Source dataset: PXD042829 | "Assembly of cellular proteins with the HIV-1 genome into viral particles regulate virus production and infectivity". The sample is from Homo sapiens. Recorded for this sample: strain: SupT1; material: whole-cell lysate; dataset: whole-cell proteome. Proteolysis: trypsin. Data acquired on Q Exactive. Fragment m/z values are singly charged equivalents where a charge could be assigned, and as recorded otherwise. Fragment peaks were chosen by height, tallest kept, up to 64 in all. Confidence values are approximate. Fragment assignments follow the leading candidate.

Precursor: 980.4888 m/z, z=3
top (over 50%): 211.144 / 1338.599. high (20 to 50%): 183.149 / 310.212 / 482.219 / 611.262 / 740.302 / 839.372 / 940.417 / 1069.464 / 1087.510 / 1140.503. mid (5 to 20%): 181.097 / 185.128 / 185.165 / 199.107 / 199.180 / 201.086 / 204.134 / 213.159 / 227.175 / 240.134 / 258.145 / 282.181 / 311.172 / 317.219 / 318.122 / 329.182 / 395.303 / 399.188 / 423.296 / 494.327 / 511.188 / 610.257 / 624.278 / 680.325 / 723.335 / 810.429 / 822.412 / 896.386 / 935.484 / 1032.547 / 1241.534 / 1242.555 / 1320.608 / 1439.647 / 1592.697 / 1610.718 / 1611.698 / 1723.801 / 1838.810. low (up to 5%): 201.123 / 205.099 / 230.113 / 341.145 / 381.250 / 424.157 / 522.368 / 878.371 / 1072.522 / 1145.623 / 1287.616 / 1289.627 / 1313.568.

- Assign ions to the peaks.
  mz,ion
482.22,y(3)
611.26,y(4)
740.30,y(5)
839.37,y(6)
940.42,y(7)
1069.46,y(8)
1140.50,y(9)
1241.53,y(10)
1338.60,y(11)
1439.65,y(12)
1610.72,y(14)
1723.80,y(15)
1838.81,y(16)
185.13,b(2)
282.18,b(3)
494.33,b(5)
318.12,y(2)-NH3
1592.70,y(14)-H2O
181.10,TP-H2O internal
183.15,IP-CO internal
185.17,LV-CO internal
199.11,TP internal
201.09,AE internal
201.12,TV internal
211.14,IP internal
213.16,LV internal
310.21,PLV internal
399.19,PTAE internal
423.30,IPLV internal
424.16,GNHD internal
522.37,PLVLV internal

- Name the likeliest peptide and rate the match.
  1) AIPLVLVSGNHDIGNTPTAETVEEFC(cam)R [0.98]

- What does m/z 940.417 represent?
  m/z 940.417 is assigned as y(7), that is, the last 7 residues (TVEEFCR), charge 1+.

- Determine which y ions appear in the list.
  y3, y4, y5, y6, y7, y8, y9, y10, y11, y12, y14, y15 and y16.

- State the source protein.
  Serine/threonine-protein phosphatase CPPED1 (CPPED1, Q9BRF8), residues 118 to 144.